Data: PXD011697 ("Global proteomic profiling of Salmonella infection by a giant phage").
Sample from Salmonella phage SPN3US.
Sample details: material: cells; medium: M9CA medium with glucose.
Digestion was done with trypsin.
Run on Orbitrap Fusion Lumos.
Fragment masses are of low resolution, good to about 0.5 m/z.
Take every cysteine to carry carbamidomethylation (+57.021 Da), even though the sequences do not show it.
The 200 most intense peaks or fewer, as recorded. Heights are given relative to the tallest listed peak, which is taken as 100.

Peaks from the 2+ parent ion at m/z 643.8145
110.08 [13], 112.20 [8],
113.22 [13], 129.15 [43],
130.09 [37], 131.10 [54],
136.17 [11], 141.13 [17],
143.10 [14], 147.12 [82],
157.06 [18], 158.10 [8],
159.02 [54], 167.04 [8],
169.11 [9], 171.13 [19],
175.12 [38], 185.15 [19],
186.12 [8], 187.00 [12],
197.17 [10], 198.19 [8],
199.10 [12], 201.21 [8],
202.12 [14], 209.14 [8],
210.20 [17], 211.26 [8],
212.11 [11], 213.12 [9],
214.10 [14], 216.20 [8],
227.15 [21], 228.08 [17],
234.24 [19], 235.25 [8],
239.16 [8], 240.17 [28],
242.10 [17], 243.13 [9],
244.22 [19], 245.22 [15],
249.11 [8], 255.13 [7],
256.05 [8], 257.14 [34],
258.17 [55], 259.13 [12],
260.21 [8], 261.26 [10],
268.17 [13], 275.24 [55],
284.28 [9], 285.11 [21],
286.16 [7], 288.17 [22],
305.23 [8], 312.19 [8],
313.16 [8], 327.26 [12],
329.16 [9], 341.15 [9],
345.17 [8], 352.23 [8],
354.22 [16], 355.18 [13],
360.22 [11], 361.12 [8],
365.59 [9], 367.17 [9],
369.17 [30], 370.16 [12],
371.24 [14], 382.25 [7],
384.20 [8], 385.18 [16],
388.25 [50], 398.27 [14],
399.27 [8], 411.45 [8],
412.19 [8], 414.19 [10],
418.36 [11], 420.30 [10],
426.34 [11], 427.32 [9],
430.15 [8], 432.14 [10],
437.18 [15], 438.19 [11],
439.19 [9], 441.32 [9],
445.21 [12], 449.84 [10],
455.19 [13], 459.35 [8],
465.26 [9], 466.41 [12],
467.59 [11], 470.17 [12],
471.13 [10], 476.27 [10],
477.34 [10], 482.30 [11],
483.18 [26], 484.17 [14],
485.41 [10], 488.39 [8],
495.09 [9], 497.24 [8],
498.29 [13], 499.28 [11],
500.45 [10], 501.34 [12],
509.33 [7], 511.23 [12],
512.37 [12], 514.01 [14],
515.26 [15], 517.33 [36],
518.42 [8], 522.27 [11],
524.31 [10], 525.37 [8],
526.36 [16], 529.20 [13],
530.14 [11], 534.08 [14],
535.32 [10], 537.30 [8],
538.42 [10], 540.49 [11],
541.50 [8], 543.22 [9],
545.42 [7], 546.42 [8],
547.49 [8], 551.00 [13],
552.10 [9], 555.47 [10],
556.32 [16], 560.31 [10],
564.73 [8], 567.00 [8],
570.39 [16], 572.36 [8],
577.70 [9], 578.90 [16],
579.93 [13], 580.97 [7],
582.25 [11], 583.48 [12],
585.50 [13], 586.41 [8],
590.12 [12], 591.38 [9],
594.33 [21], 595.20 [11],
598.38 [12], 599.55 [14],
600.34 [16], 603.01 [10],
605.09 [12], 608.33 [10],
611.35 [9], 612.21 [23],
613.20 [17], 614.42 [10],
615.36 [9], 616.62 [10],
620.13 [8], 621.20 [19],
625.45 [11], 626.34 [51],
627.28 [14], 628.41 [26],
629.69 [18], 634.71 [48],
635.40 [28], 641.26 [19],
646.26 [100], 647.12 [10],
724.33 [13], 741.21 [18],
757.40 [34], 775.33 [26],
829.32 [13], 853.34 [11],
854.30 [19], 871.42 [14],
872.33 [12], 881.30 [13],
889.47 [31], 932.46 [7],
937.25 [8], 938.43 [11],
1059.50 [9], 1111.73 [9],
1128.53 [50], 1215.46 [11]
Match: ASS[Dehydrated]GLNEEEIQK (strong, 85%) / another sequence or form (very weak, 15%)
Error: -0.4 ppm | Intensity explained: 27% | Neutral mass: 1285.614 Da
Labelled peaks: 129.15 [y1-H2O+]; 131.10 [a2+]; 147.12 [y1+]; 159.02 [b2+]; 228.08 [b3+]; 257.14 [y2-H2O+ or a4+]; 258.17 [y2-NH3+]; 275.24 [y2+]; 285.11 [b4+]; 371.24 [y3-NH3+]; 388.25 [y3+]; 398.27 [b5+]; 517.33 [y4+]; 518.42 [y4+ isotope]; 634.71 [parent-H2O++]; 641.26 [b7+]; 646.26 [y5+]; 647.12 [y5+ isotope]; 775.33 [y6+]; 889.47 [y7+]; 1059.50 [y9+]; 1128.53 [y10+]